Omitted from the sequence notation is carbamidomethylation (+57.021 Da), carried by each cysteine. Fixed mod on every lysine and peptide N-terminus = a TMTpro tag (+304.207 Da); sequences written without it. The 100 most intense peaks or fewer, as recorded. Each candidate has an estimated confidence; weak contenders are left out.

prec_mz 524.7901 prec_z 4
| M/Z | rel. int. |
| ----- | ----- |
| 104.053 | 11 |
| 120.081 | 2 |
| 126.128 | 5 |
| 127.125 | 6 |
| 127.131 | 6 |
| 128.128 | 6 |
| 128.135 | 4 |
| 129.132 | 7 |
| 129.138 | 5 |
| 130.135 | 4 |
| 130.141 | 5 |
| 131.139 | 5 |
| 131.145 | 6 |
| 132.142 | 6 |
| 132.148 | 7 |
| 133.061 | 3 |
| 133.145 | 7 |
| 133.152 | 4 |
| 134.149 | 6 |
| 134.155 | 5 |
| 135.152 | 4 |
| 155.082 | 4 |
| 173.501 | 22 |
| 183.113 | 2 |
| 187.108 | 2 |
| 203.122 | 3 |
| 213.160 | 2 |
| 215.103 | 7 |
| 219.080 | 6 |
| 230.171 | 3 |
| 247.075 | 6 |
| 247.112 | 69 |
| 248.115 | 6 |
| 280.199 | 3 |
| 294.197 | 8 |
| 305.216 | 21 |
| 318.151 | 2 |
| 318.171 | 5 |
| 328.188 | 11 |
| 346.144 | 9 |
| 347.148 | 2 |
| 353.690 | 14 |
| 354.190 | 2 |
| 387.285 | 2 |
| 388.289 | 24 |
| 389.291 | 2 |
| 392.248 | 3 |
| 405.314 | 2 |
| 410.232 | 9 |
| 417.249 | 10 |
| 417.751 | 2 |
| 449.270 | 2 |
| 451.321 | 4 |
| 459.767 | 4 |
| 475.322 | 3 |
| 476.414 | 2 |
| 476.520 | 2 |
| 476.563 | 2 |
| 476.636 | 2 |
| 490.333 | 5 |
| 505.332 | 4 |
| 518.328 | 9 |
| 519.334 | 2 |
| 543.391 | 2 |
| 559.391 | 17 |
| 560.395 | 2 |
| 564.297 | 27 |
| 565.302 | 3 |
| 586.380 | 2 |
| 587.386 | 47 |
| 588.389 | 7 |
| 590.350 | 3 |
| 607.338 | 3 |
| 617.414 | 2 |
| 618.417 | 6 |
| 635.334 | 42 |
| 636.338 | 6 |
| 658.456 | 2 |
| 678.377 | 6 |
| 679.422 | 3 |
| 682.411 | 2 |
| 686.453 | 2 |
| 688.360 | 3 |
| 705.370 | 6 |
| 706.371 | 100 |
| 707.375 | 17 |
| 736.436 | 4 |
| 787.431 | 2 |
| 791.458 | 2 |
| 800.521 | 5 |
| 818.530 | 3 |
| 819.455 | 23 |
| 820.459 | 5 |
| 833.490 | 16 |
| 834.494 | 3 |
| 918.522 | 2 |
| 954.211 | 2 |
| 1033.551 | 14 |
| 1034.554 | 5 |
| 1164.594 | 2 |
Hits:
* SGDAAIVDMVPGKPM 99%
Matched intensity: 76%
Bonds covered: 12 of 14
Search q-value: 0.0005
Species: Mus musculus
Observed mass: 2095.131 Da
Stretches of unproven order: G12-K13, P14-M15
Ion assignments: b5 = 706.371, y2 = 247.112, int PGK = 587.386, b4 = 635.334, b3 = 564.297, b6 = 819.455, tag ion = 305.216, b5+i = 707.375, y5 = 833.490, b8 = 1033.551, int IVD = 328.188, Imm-M = 104.053, y5^2 = 417.249, int VDM = 346.144, reporter = 132.148, reporter = 129.132, int PGK+i = 588.389, reporter = 133.145, int VD = 215.103, reporter = 132.142, reporter = 131.145, reporter = 127.131, y2+i = 248.115, reporter = 127.125, reporter = 128.128, a5 = 678.377, int DM = 247.075, b4+i = 636.338, reporter = 134.149, int DM-28 = 219.080, b6+i = 820.459, int GK = 490.333, reporter = 131.139, b8+i = 1034.554, reporter = 126.128, reporter = 134.155, reporter = 130.141, reporter = 129.138, int PG = 155.082, reporter = 128.135, reporter = 133.152, y4 = 736.436, reporter = 135.152, reporter = 130.135, y5+i = 834.494, b3+i = 565.302, a4 = 607.338, b1 = 392.248, b5-18 = 688.360, int VPGK = 686.453, b7 = 918.522, a6 = 791.458, y5^2+i = 417.751, int VDM+i = 347.148, b2 = 449.270, b9 = 1164.594, int VD-28 = 187.108, int IV = 213.160

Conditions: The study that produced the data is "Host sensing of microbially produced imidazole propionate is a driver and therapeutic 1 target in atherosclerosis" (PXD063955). Biological source: Mus musculus. Digest: trypsin. Fragmentation by HCD; spectra measured on Orbitrap Fusion.